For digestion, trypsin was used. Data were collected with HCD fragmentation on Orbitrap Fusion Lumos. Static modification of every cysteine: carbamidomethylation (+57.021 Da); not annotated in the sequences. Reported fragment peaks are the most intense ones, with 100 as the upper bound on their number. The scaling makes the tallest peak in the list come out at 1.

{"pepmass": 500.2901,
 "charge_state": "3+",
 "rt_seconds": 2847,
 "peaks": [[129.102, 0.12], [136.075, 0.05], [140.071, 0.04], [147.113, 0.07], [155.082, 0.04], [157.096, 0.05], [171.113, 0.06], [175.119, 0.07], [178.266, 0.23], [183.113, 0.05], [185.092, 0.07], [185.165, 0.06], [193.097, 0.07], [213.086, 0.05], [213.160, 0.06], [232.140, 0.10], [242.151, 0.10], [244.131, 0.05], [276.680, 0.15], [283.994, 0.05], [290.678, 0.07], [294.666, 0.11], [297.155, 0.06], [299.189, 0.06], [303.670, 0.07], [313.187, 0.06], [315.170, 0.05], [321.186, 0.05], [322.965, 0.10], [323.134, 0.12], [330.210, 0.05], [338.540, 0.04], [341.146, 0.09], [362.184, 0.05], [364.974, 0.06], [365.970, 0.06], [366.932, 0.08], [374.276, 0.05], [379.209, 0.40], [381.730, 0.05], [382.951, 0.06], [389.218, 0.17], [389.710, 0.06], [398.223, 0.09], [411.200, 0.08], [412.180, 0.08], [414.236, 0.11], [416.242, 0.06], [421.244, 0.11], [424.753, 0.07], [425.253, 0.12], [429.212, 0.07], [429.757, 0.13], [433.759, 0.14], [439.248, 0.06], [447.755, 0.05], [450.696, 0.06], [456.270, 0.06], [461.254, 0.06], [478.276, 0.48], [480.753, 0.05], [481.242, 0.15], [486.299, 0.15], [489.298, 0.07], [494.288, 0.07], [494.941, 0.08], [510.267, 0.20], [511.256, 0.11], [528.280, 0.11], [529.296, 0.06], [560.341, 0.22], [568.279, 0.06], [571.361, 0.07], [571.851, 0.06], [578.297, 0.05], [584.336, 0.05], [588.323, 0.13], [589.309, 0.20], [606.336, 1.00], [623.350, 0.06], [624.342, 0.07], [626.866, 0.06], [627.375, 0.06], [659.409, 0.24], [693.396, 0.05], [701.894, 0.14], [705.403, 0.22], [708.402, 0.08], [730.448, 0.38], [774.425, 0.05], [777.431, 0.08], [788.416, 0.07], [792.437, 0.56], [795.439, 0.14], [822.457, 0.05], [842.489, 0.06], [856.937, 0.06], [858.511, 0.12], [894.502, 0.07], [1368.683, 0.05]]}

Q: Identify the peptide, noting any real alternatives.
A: QTQAVLQAVADKVK (99%)

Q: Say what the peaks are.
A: y1-H2O 129.102 | y1 147.113 | b2-NH3 213.086 | internal AVA 242.151 | y6^2 330.210 | b3-NH3 341.146 | y3 374.276 | b4-H2O 411.200 | b4-NH3 412.180 | internal VADK 414.236 | y8-NH3^2 421.244 | b4 429.212 | y8^2 429.757 | y9^2 486.299 | y4 489.298 | precursor-H2O^3 494.288 | b5-H2O 510.267 | b5-NH3 511.256 | b5 528.280 | y5 560.341 | y11^2 571.361 | b6-H2O 623.350 | b6-NH3 624.342 | y12-NH3^2 626.866 | y6 659.409 | y7 730.448 | b8-H2O 822.457 | y8 858.511
Likely also present: PSKGPLQSVQVFGR, charge 3, m/z 500.61; its peaks: y1 175.119 | b2 185.092 | y2 232.140 | b3 313.187 | y3 379.209 | y4 478.276 | y5 606.336 | y6 705.403 | b7 708.402 | y7 792.437 | b8 795.439 | b9 894.502